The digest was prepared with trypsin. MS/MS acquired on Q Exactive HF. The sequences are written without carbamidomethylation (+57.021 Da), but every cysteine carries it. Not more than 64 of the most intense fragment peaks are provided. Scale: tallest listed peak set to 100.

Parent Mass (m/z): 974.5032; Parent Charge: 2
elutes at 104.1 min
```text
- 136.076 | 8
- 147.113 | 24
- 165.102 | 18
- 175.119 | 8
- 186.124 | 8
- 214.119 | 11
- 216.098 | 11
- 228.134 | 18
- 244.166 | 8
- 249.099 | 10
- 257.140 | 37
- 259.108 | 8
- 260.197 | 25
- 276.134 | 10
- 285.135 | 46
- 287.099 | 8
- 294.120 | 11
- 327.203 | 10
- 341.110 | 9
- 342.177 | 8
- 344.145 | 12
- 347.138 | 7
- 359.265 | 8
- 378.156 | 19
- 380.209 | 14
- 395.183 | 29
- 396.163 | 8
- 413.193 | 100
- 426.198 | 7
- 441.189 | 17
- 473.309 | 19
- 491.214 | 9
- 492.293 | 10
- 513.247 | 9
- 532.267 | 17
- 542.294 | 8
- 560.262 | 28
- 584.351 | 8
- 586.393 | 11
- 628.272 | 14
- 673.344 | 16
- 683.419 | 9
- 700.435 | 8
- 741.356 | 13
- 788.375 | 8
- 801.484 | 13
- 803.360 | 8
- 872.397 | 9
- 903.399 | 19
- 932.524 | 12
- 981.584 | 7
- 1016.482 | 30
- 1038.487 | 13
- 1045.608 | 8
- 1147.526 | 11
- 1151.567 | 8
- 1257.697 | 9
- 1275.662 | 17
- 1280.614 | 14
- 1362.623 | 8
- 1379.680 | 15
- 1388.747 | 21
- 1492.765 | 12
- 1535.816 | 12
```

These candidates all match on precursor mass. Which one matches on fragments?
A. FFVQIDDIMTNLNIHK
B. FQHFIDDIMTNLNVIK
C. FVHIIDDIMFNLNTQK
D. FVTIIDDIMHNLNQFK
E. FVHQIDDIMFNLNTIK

Answer: B
Matched fragment ions of the b and y series: 2 for A, 21 for B, 2 for C, 1 for D and 2 for E.

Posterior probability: 99%
Interpreted peaks:
* 413.193 = b3
* 285.135 = HF internal
* 257.140 = HF-CO internal
* 1016.482 = b8
* 395.183 = b3-H2O
* 560.262 = b4
* 260.197 = y2
* 147.113 = y1
* 1388.747 = y12
* 473.309 = y4
* 903.399 = b7
* 228.134 = NL internal
* 1275.662 = y11
* 532.267 = a4
* 673.344 = b5
* 801.484 = y7
* 1535.816 = y13
* 344.145 = IDD internal
* 932.524 = y8
* 586.393 = y5
* 216.098 = TN internal
* 1147.526 = b9
* 214.119 = NV internal
* 276.134 = b2
* 327.203 = LNV internal
* 513.247 = HFID internal
* 491.214 = FIDD internal
* 700.435 = y6
* 396.163 = b3-NH3
* 1045.608 = y9
* 186.124 = NV-CO internal
* 359.265 = y3
* 259.108 = b2-NH3
* 788.375 = b6
* 342.177 = NLN internal
* 1362.623 = b11
* 347.138 = MTN internal